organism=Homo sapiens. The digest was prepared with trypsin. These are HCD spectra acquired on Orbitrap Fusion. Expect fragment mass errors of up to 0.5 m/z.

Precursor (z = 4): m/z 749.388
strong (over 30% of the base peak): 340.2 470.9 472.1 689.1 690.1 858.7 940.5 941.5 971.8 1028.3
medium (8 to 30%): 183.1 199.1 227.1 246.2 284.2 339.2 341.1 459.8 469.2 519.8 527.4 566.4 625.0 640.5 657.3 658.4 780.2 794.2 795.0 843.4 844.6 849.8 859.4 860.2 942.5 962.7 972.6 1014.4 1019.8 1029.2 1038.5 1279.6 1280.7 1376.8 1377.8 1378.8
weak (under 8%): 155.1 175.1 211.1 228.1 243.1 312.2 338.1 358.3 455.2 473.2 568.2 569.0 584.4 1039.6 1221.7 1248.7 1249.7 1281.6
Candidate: KERGHTVTEPIQPLEPELPGEGQPEAR
Estimated probability: 0.99
Chemical formula: C129H208N38O44
Bonds covered: 12 of 26
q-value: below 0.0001
Protein: DNA-directed RNA polymerase I subunit RPA34 (POLR1G, O15446)
Measured neutral mass: 2993.523 Da
Ion assignments:
175.1 → y1
246.2 → y2
358.3 → y3-NH3
470.9 → y9++
519.8 → b9++
527.4 → y10++
568.2 → b10++
625.0 → b11++
640.5 → y12++
657.3 → y6
689.1 → b12++
780.2 → b21+++
794.2 → b14++
843.4 → y8
858.7 → b15++
940.5 → y9
941.5 → y9 M+1
962.7 → b17-H2O++
971.8 → b17++
1028.3 → b18++
1038.5 → b9
1039.6 → b9 M+1
1248.7 → b11
1249.7 → b11 M+1
1279.6 → y12
1280.7 → y12 M+1
1376.8 → b12
1377.8 → b12 M+1